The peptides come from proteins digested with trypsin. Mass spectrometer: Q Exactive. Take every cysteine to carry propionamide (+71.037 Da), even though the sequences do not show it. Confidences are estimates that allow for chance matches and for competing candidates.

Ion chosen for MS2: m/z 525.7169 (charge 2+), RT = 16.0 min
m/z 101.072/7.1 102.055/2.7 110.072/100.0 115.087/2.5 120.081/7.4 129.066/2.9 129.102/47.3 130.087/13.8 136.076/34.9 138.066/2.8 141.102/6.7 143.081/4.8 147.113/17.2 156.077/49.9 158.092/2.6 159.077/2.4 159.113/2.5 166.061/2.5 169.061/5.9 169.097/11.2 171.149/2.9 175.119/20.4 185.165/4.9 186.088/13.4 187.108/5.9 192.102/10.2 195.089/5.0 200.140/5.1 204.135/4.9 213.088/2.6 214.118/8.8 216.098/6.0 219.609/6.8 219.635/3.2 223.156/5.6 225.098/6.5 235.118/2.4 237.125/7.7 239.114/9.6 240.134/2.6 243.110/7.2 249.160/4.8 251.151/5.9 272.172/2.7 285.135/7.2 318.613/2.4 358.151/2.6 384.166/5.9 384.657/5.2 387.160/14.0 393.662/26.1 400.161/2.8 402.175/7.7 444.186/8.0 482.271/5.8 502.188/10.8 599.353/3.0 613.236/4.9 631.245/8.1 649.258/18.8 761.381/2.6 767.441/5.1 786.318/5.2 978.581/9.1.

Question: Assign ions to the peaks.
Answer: 110.07 (imm(H)), 156.08 (y(1)), 136.08 (imm(Y)), 393.66 (y(7)^2), 649.26 (y(6)), 387.16 (y(4)), 502.19 (y(5)), 239.11 (internal TH), 631.25 (y(6)-H2O), 444.19 (y(8)^2), 237.13 (a(2)), 402.18 (b(3)), 120.08 (imm(F)), 243.11 (y(2)), 285.14 (internal HF), 225.10 (y(2)-H2O), 384.17 (b(3)-H2O), 786.32 (y(7)), 384.66 (y(7)-H2O^2), 400.16 (internal HFD), 138.07 (y(1)-H2O)

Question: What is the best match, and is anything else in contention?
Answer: YTHFDSGSH
Match probability: 0.99

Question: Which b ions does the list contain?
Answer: b3.

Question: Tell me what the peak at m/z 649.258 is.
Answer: The m/z 649.258 peak is y(6), meaning the last 6 residues (FDSGSH), charge 1+.

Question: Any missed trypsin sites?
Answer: It has none.